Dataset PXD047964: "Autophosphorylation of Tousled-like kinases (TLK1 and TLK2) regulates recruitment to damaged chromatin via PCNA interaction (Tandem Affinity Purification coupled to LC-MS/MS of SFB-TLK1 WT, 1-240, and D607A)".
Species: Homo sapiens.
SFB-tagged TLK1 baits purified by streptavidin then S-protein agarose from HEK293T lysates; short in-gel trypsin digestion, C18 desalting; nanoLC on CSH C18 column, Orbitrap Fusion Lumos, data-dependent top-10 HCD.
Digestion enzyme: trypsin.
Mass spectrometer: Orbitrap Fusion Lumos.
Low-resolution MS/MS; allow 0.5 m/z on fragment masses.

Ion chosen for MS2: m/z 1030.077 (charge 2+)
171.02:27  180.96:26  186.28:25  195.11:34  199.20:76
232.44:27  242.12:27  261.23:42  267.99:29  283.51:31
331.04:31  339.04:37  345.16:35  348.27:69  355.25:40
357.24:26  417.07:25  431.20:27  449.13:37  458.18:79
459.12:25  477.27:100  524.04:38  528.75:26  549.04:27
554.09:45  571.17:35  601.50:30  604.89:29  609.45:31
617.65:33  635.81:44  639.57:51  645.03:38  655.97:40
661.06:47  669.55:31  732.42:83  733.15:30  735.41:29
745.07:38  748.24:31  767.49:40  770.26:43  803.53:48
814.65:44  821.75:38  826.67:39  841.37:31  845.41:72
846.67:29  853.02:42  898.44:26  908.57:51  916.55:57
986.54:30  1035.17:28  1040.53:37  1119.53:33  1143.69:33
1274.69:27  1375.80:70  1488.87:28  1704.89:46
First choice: IIQTDLTMLK[+57.0215]LAALESNK [fair, 70%]; alternatively none of these [speculative, 30%]
Fragment annotation: y2 261.23, y3 348.27, y4 477.27, y7 732.42, y8 845.41, y10 1143.69, y11 1274.69, y12 1375.80, y13 1488.87, y13++ 745.07, y15 1704.89, y15++ 853.02, b3 355.25, b8 916.55, b13++ 735.41, b7-H2O 767.49, b8-H2O 898.44, a2 199.20